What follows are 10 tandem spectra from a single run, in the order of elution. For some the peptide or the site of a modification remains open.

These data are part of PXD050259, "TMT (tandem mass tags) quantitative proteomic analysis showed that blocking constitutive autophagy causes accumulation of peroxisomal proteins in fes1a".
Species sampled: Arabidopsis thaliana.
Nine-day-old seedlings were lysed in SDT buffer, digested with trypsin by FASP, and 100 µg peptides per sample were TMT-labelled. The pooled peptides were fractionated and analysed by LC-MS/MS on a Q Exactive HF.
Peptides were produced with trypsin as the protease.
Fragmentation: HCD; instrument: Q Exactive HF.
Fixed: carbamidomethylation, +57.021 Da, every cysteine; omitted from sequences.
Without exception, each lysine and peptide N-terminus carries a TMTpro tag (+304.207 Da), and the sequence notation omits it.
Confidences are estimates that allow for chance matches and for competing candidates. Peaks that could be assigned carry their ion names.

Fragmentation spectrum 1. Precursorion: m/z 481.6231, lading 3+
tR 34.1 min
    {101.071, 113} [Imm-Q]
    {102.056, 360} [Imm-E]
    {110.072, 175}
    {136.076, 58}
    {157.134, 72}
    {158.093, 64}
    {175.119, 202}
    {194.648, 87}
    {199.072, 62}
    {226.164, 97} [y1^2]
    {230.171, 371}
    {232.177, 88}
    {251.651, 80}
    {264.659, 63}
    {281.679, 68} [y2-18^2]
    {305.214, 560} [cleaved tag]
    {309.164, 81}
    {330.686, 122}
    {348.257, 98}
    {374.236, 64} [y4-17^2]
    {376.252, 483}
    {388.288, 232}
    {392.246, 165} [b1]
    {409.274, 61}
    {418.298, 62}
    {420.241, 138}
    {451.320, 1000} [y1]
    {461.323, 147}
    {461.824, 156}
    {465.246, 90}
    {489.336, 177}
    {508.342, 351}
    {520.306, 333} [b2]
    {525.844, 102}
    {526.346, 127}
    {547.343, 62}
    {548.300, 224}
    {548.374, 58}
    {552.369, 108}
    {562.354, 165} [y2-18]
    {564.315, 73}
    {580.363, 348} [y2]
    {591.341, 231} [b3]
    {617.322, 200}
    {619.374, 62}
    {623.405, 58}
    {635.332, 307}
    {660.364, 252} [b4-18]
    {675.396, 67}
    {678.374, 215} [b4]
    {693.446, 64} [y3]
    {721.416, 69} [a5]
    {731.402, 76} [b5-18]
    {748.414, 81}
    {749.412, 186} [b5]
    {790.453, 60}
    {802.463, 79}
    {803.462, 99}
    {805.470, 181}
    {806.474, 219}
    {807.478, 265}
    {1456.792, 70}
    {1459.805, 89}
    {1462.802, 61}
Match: SQASALEK with an M+1 precursor
Estimated confidence: 99%

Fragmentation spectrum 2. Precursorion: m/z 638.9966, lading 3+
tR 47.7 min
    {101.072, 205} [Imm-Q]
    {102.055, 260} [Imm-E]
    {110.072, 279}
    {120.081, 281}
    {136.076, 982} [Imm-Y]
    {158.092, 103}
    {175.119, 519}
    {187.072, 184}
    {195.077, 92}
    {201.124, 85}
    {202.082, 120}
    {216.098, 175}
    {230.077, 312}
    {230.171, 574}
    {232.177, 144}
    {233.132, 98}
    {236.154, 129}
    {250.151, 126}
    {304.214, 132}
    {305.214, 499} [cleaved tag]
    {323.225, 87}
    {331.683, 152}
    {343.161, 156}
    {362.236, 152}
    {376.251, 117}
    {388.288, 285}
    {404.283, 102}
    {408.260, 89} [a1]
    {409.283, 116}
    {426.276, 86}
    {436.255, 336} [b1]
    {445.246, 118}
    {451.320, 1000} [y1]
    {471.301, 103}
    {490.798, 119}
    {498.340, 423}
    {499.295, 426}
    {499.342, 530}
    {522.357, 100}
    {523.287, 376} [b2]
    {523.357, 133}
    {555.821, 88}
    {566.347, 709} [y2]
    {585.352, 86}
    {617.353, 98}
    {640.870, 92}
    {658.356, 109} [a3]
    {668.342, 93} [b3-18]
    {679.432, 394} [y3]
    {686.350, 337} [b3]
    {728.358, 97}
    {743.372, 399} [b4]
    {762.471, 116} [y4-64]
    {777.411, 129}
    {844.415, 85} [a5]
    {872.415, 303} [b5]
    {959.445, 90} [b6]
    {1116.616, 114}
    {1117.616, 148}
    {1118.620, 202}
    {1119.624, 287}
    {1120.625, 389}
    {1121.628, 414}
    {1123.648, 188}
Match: MSYGESQM[Oxidation]LDK with an M+2 precursor
Estimated confidence: 99%

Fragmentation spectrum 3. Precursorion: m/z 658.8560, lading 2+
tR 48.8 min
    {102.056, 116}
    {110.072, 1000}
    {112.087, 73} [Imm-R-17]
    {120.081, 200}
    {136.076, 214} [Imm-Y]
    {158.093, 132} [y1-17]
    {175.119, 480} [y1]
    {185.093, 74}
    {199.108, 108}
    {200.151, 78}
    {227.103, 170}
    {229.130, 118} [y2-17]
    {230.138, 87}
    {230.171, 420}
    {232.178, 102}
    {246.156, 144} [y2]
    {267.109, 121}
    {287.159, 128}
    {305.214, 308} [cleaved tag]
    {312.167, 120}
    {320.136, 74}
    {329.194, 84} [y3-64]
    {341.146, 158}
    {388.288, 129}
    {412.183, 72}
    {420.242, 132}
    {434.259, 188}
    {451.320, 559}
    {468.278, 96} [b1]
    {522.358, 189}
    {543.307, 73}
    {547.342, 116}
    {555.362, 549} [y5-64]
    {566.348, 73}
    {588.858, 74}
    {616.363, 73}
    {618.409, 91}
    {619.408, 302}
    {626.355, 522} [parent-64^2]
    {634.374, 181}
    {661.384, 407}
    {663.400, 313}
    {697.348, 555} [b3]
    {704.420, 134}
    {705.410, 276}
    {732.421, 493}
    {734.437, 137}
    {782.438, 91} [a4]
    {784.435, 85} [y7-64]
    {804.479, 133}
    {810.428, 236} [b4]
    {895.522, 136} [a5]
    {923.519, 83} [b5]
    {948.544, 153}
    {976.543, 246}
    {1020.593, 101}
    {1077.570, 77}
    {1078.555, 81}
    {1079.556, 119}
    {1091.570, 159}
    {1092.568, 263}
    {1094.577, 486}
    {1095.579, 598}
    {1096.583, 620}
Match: YNDIIM[Oxidation]AR with an M+1 precursor
Estimated confidence: 90%

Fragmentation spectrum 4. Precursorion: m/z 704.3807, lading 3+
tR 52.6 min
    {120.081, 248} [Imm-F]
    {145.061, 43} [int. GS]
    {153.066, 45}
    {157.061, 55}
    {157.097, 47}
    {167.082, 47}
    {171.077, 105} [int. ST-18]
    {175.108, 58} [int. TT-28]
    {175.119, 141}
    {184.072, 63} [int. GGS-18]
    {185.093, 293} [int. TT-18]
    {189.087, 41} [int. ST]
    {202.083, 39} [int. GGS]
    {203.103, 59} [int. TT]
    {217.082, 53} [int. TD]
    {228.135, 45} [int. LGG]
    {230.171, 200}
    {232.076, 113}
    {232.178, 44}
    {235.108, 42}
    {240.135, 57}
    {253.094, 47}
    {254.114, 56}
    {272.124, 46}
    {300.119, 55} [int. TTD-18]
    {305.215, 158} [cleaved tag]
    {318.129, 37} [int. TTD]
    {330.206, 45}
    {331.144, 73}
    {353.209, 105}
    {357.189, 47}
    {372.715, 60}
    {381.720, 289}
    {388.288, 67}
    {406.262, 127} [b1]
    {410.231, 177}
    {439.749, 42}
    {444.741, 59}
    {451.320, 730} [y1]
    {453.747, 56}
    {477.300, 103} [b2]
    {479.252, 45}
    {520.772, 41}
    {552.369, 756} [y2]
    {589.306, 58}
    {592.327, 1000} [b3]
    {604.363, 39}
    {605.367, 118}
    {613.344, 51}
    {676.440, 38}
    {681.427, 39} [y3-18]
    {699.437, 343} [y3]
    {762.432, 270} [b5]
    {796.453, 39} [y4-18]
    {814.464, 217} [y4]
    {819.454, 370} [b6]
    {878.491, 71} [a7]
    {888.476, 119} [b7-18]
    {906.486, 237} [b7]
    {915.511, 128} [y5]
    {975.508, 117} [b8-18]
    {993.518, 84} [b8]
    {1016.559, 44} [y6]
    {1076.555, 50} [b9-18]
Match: TADLGGSSTTTDFTK with an M+1 precursor
Estimated confidence: 99%

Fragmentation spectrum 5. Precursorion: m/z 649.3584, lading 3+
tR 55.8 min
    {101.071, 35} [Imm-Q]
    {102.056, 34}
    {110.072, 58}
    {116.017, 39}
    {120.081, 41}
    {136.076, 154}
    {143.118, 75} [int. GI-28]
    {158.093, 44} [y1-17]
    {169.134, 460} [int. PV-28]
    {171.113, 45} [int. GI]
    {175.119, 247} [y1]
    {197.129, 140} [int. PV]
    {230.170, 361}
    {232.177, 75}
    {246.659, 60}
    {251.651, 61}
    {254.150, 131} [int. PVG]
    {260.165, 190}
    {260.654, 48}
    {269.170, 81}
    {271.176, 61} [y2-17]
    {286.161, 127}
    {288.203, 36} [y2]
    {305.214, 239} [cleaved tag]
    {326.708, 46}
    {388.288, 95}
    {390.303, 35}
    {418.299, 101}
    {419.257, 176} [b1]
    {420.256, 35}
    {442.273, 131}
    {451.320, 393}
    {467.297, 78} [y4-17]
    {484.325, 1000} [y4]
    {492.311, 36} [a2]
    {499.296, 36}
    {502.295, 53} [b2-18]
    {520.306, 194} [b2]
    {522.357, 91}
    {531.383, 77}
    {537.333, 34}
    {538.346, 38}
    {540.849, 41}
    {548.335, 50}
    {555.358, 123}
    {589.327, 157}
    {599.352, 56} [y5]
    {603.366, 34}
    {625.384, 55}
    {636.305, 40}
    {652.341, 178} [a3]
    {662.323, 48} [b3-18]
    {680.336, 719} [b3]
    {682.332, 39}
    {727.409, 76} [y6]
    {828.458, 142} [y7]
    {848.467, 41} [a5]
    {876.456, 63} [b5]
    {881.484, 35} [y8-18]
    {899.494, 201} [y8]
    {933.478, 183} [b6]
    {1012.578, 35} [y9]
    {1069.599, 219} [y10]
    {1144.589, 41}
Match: NTCPVGIATQDPVLR with an M+1 precursor
Estimated confidence: 99%

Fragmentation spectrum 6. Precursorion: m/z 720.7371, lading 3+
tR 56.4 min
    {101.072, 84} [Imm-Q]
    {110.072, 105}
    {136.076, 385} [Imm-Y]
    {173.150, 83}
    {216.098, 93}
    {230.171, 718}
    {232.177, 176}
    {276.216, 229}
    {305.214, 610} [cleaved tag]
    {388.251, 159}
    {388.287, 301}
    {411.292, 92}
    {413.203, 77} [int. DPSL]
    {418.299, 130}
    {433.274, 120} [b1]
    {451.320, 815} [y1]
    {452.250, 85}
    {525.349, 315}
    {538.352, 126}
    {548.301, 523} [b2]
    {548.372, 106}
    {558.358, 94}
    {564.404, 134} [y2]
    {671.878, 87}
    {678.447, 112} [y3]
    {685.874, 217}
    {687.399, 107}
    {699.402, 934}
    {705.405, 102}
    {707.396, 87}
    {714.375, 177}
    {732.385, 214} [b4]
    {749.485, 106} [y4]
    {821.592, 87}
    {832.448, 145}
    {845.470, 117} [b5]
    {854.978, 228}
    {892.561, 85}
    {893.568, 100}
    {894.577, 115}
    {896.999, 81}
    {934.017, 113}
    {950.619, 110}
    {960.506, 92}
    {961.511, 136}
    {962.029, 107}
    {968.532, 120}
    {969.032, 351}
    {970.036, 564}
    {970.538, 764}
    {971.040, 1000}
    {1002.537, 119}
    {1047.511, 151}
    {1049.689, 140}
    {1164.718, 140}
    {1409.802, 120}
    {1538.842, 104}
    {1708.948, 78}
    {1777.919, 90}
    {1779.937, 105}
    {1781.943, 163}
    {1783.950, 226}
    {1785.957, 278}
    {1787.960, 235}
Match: QDPSLDSQYAANLK with an M+2 precursor
Estimated confidence: 90%

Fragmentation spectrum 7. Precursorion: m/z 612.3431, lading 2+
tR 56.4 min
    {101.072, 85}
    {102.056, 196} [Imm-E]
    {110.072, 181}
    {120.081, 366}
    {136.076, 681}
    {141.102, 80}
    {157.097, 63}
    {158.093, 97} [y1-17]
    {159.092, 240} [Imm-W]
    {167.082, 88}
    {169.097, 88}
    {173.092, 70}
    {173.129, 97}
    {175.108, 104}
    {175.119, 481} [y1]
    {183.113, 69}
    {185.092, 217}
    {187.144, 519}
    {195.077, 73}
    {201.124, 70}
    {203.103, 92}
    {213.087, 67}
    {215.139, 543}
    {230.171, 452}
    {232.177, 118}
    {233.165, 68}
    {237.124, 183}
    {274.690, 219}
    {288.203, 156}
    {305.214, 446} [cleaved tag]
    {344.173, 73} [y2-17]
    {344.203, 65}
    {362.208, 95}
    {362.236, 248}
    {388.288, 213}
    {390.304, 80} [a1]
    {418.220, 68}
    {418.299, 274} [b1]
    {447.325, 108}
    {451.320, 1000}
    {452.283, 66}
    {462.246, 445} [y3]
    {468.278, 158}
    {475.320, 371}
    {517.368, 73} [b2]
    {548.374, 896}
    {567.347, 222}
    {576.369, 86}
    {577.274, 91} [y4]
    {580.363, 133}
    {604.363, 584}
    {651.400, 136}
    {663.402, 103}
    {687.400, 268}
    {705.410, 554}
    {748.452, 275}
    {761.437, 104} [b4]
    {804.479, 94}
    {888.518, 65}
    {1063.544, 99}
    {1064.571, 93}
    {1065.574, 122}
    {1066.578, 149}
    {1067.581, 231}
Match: LVEDTWR with an M+1 precursor
Estimated confidence: 60%
Alternative assignments: none of these, probability 40%

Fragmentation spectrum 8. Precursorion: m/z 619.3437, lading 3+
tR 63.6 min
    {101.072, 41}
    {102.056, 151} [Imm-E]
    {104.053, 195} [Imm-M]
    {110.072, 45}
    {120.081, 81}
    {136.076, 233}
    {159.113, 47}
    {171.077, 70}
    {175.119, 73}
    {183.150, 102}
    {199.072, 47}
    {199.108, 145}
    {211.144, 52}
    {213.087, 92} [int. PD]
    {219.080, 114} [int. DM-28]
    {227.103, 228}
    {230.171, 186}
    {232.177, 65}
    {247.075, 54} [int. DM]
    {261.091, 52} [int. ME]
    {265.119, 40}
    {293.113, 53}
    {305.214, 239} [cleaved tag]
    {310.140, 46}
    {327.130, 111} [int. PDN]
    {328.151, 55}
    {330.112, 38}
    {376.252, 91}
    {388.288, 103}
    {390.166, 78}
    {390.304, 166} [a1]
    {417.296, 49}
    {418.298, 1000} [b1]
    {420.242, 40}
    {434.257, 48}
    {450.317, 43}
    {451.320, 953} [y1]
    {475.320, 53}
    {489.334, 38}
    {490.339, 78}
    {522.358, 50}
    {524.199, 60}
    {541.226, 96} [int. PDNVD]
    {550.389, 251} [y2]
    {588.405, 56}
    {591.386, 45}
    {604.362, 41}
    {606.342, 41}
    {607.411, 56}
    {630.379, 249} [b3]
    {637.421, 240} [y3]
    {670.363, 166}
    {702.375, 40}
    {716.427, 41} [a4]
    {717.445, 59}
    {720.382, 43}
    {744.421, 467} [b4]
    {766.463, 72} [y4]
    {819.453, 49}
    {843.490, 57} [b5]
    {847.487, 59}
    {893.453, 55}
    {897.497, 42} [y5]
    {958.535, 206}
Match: LPDNVDMESVK with an M+1 precursor
Estimated confidence: 99%

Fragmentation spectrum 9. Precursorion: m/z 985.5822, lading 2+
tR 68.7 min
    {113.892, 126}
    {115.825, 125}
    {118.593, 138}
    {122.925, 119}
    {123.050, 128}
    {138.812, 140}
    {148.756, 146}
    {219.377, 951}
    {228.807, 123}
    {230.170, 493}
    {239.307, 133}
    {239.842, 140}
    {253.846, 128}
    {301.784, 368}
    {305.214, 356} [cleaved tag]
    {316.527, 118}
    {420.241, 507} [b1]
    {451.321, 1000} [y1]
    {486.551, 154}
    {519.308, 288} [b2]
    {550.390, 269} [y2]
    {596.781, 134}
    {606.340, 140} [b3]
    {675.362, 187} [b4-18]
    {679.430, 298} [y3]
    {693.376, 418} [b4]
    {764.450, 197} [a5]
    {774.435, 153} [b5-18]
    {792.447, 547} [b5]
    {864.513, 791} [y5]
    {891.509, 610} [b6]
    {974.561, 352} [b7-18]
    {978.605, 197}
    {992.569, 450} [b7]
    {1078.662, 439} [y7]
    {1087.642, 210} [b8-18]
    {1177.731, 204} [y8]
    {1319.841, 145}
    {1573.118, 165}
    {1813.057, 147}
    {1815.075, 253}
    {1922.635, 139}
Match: DVSSVVTIGQEVK with an M+1 precursor
Estimated confidence: 99%

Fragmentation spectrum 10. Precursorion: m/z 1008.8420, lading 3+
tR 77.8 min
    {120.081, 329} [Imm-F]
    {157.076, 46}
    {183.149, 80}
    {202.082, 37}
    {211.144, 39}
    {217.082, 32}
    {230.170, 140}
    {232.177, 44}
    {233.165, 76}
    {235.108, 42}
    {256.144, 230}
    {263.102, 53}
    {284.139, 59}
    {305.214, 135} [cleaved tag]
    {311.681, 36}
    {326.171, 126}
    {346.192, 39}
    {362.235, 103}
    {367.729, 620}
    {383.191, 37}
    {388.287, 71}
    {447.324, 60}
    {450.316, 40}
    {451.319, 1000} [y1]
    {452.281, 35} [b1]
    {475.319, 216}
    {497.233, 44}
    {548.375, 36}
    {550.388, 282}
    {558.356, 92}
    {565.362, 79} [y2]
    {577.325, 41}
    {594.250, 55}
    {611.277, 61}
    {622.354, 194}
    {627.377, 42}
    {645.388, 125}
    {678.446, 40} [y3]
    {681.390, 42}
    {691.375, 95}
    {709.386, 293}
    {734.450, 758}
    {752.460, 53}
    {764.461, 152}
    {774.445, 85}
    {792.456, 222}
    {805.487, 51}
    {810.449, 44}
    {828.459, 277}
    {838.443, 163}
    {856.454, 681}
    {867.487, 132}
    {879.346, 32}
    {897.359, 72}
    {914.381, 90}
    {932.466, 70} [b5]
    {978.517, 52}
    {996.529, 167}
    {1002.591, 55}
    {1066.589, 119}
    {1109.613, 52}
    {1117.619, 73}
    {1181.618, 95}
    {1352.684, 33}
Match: FYTTDFEEM[Oxidation]EQLFNTEINK with an M+1 precursor
Estimated confidence: 25%
Alternative assignments: none of these, probability 75%